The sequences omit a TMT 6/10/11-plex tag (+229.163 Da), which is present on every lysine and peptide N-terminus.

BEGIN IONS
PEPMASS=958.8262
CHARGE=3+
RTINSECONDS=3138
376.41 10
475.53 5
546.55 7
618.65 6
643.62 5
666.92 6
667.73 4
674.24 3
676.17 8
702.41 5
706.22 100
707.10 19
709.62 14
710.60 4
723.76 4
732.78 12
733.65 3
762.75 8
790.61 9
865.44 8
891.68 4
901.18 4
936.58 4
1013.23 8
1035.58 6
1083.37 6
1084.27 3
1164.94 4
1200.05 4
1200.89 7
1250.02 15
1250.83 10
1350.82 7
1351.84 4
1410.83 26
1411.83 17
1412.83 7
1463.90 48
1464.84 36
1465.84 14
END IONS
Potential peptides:
1. ATQLFTN[Deamidated]QTDIPNM[Oxidation]EDVYAVK at M+1: 35%
2. ATQLFTN[Deamidated]QTDIPN[Deamidated]M[Oxidation]EDVYAVK: 25%
3. ATQLFTN[Deamidated]Q[Deamidated]TDIPNM[Oxidation]EDVYAVK: 10%
4. ATQLFTNQ[Deamidated]TDIPN[Deamidated]M[Oxidation]EDVYAVK: 10%
Protein: Leucine-rich glioma-inactivated protein 1 (Lgi1, Q9JIA1)
Measured neutral mass: 2873.457 Da (M+1 peak)
Peak labels (best match): 706.22 -> y10++ | 1463.90 -> b11 | 1464.84 -> b11 13C | 1410.83 -> y10 | 1411.83 -> y10 13C | 1250.02 -> b20++ | 709.62 -> y4 | 732.78 -> b11++ | 376.41 -> y1 | 790.61 -> b5 | 676.17 -> b10++ | 762.75 -> y11++ | 1350.82 -> b10 | 546.55 -> y3 | 1083.37 -> b17++ | 666.92 -> b10-H2O++ | 1035.58 -> y7-NH3 | 475.53 -> y2 | 643.62 -> b4 | 1351.84 -> b10 13C | 891.68 -> b6 | 710.60 -> y4 13C

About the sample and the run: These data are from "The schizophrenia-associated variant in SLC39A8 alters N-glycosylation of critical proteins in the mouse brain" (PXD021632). Sample source (organism): Mus musculus. Recorded for this sample: material: cerebral cortex; time: adult; extract: N-glycopeptides (HILIC and multi-lectin enrichment, PNGase F deglycosylated); fraction: 9. Cleavage enzyme: trypsin. Tandem mass spectra were obtained on Orbitrap Fusion Lumos by means of CID fragmentation. The fragment scans are low resolution (about ±0.5 m/z).